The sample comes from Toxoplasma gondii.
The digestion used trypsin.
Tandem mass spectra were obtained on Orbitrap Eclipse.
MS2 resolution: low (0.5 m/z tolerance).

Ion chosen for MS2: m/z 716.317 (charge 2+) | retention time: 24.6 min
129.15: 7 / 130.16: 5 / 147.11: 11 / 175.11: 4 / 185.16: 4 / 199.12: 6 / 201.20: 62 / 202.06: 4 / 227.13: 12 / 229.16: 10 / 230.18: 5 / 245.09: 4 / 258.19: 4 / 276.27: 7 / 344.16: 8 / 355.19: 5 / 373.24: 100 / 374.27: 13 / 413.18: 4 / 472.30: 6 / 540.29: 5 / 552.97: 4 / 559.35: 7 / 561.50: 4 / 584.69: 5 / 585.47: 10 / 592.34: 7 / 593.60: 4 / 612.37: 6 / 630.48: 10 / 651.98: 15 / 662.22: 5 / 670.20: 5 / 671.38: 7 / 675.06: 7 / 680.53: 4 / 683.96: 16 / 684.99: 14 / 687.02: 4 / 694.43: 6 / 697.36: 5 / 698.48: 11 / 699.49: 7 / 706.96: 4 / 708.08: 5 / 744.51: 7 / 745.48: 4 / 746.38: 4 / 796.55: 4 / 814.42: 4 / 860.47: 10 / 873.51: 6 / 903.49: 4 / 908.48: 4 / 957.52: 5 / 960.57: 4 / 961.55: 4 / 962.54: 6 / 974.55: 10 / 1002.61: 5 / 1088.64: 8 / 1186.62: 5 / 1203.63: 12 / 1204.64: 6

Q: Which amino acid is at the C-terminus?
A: K, that is, lysine.

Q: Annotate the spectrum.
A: 373.24 -> y3 | 201.20 -> a2 | 374.27 -> y3 13C | 1203.63 -> y11 | 147.11 -> y1 | 630.48 -> y6 | 229.16 -> b2 | 974.55 -> y9 | 860.47 -> y8 | 344.16 -> b3 | 1088.64 -> y10 | 276.27 -> y2 | 129.15 -> y1-H2O | 559.35 -> y5 | 873.51 -> b8 | 472.30 -> y4 | 612.37 -> y6-H2O | 1204.64 -> y11 13C | 670.20 -> b6-NH3 | 355.19 -> y3-H2O | 1186.62 -> y11-NH3 | 957.52 -> y9-NH3 | 258.19 -> y2-H2O

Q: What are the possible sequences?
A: DLDNNDDASVPEK, 0.99